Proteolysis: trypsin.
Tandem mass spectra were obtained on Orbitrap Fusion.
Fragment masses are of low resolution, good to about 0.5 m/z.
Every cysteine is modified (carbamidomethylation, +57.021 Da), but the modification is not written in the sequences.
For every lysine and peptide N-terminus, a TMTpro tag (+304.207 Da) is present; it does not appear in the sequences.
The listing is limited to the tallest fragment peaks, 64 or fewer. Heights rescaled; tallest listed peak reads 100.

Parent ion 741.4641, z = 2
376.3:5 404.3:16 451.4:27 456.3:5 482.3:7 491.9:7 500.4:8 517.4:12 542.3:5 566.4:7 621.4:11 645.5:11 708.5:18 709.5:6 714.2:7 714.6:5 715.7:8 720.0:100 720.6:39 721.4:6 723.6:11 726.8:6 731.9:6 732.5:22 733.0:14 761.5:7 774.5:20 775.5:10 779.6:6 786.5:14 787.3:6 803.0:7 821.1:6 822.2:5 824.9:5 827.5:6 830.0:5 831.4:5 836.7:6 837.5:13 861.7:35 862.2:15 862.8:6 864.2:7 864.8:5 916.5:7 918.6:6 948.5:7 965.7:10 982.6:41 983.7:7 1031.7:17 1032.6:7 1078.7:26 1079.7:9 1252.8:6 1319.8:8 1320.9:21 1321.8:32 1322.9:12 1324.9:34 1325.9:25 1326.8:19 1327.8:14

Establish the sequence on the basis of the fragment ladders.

From precursor m/z 741.4641 and charge 2+, the neutral mass comes to 1480.914 Da.

Series: y; read from: C-terminus; start: water plus a proton (19.018):
y1 451.4: +432.4 = K(+304.21)
y3 621.4: +170.0 = a gap that could be A + V, or G + L/I
y4 708.5: +87.1 = S
y5 837.5: +129.0 = E
y6 965.7: +128.2 = Q
y7 1078.7: +113.0 = L/I
Remainder from the last y ion to MH+: 403.2 = V with the terminal +304.21

Take a proton (1.007) as the start and read the b series from the N-terminus:
b1 404.3: +403.3 = V with the terminal +304.21
b2 517.4: +113.1 = L/I
b3 645.5: +128.1 = Q
b4 774.5: +129.0 = E
b5 861.7: +87.2 = S
b6 918.6: +56.9 = G
b7 1031.7: +113.1 = L/I
Step from the last b ion to MH+ less water: 432.2 = K(+304.21)

The peptide VLQESGLK is the match, with a theoretical mass of 1480.911 Da. The ladders do not distinguish L from I.

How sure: confident
Annotation:
- b5, 861.7
- y1, 451.4
- y7, 1078.7
- precursor-H2O(2+), 732.5
- b4, 774.5
- y4, 708.5
- b7, 1031.7
- b1, 404.3
- y5, 837.5
- b2, 517.4
- b3, 645.5
- y3, 621.4
- b4 13C, 775.5
- y6, 965.7
- y7 13C, 1079.7
- b2-NH3, 500.4
- b7 13C, 1032.6
- y6-NH3, 948.5
- b6, 918.6
- y4 13C, 709.5
- a1, 376.3